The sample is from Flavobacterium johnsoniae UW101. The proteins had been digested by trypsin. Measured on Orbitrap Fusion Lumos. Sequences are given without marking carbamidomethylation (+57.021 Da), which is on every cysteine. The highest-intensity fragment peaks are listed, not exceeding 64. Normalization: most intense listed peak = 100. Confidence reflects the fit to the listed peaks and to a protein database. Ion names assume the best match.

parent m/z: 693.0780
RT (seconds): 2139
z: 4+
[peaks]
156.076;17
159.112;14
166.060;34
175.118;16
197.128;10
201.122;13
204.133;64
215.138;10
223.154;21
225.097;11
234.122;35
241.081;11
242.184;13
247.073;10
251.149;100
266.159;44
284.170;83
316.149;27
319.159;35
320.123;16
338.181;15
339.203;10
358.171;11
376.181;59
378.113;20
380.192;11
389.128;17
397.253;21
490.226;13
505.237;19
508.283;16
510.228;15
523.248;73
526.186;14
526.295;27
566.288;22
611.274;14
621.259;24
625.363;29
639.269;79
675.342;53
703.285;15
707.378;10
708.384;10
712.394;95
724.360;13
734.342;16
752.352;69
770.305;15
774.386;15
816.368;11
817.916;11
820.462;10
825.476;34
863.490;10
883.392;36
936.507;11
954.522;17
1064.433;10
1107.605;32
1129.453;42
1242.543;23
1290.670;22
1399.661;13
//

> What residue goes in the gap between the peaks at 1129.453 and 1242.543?
It works out to 113.090, which fits leucine or isoleucine (L/I) (residue mass 113.084).

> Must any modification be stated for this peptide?
Modifications to report: none.

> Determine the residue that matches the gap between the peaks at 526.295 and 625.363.
The gap comes to 99.068. The residue that fits is valine (V), residue mass 99.068.

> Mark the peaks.
- 201.122: LS internal
- 223.154: a2
- 225.097: HS internal
- 242.184: LK internal
- 247.073: MD internal
- 251.149: b2
- 266.159: y2-H2O
- 284.170: y2
- 316.149: SVE internal
- 338.181: b3
- 378.113: MMD internal
- 380.192: EIH internal
- 389.128: SGDE internal
- 397.253: y3
- 508.283: y4-H2O
- 510.228: b5
- 526.295: y4
- 611.274: a6
- 621.259: b6-H2O
- 625.363: y5
- 639.269: b6
- 712.394: y6
- 724.360: a7
- 734.342: b7-H2O
- 752.352: b7
- 825.476: y7
- 883.392: b8
- 936.507: y8-H2O
- 954.522: y8
- 1129.453: b10
- 1242.543: b11
- 1399.661: y12

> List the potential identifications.
IHSGDEIMMDLKDDSQELSVEIHK
Est. probability: 0.99
Could also be: none